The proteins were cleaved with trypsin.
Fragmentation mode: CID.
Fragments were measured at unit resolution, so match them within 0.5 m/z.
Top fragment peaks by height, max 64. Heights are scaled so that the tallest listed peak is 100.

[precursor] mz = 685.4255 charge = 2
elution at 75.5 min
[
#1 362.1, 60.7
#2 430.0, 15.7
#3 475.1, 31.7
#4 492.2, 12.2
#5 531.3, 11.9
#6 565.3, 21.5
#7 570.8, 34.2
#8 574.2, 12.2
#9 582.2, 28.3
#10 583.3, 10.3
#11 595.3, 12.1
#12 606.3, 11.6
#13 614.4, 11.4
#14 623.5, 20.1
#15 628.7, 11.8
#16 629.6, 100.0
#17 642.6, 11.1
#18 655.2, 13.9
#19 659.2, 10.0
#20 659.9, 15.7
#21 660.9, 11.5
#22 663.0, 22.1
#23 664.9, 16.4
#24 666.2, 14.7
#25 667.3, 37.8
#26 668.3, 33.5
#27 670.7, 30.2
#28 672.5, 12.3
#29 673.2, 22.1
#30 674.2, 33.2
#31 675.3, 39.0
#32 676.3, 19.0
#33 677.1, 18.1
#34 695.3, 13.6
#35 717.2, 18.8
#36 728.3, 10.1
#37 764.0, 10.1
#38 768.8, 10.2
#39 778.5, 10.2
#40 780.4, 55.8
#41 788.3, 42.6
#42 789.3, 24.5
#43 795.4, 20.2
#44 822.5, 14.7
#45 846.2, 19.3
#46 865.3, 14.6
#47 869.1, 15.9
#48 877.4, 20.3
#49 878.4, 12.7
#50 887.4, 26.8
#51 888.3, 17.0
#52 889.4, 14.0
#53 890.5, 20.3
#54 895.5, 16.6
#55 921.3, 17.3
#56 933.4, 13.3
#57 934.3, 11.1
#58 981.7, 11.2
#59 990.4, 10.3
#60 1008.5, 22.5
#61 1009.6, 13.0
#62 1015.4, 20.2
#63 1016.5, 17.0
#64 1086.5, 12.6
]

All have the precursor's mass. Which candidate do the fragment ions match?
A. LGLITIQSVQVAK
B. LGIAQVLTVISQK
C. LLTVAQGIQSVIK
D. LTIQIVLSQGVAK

The answer is LGIAQVLTVISQK, option B. For the b and y ions, the match counts are 2 for A, 13 for B, 2 for C and 2 for D.

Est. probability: 0.99
Annotated peaks: y3 362.1, y4 475.1, y5 574.2, b6 582.2, b6 isotope 583.3, y12^2 628.7, y6 675.3, b7 695.3, y7 788.3, y7 isotope 789.3, b9-18 877.4, y8 887.4, y8 isotope 888.3, b9 895.5, b10 1008.5, b10 isotope 1009.6, y9 1015.4, y10 1086.5